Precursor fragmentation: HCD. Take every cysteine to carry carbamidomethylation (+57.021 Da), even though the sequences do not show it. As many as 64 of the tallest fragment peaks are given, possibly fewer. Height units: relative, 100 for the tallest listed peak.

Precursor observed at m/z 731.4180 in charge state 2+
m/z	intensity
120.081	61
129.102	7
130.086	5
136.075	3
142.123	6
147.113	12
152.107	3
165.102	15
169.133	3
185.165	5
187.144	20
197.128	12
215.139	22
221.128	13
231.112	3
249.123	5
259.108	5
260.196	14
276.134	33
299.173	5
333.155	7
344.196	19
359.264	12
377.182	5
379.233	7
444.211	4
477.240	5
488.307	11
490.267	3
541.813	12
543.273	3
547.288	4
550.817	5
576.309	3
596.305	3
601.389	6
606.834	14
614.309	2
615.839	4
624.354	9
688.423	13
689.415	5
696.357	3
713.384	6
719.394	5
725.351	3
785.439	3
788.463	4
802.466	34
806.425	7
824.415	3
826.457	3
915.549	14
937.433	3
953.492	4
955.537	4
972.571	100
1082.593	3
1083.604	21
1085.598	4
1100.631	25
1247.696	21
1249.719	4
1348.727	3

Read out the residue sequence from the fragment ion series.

Precursor: m/z 731.4180; charge: 2+; neutral mass: 1460.821 Da.

y-ion series, C-terminus onward, starting at 19.018 (water plus a proton):
y1 147.113: +128.095 = K
y2 260.196: +113.083 = L/I
y3 359.264: +99.068 = V
y4 488.307: +129.043 = E
y5 601.389: +113.082 = L/I
y6 688.423: +87.034 = S
y7 802.466: +114.043 = N
y8 915.549: +113.083 = L/I
y9 972.571: +57.022 = G
y10 1100.631: +128.060 = Q
y11 1247.696: +147.065 = F
From: last y ion; to: whole peptide (MH+); difference: 214.13 = tentatively L/I + T, order unknown

The b-ion series, read from the N-terminus, with a start of 1.007 (one proton):
b2 215.139: +214.132 = tentatively L/I + T, order unknown
b4 490.267: +275.128 = tentatively F + Q, or K + M(+15.99), order unknown
b5 547.288: +57.021 = G

Result: [gap 214.132]FQGLNSLEVLK, incomplete where a mass is shown. L is written for L/I.

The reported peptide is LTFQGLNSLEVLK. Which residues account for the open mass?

- LT: calculated 214.132, observed 214.132
The peptide's calculated mass is 1460.824 Da.

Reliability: high
Fragment matches: 972.571 [y9]; 120.081 [imm. F]; 802.466 [y7]; 276.134 [int(FQ)]; 1100.631 [y10]; 215.139 [b2]; 1083.604 [y10-NH3]; 1247.696 [y11]; 187.144 [a2]; 344.196 [b3-H2O]; 260.196 [y2]; 915.549 [y8]; 688.423 [y6]; 221.128 [int(TF-CO)]; 147.113 [y1]; 197.128 [b2-H2O]; 541.813 [y10-H2O 2+]; 359.264 [y3]; 488.307 [y4]; 624.354 [y11 2+]; 333.155 [int(FQG)]; 129.102 [y1-H2O]; 601.389 [y5]; 249.123 [int(TF)]; 377.182 [int(TFQ)]; 299.173 [int(QGL)]; 130.086 [y1-NH3]; 550.817 [y10 2+]; 955.537 [y9-NH3]; 547.288 [b5]; 615.839 [y11-NH3 2+]; 444.211 [int(NSLE)]; 785.439 [y7-NH3]; 231.112 [int(TF-H2O)]; 490.267 [b4]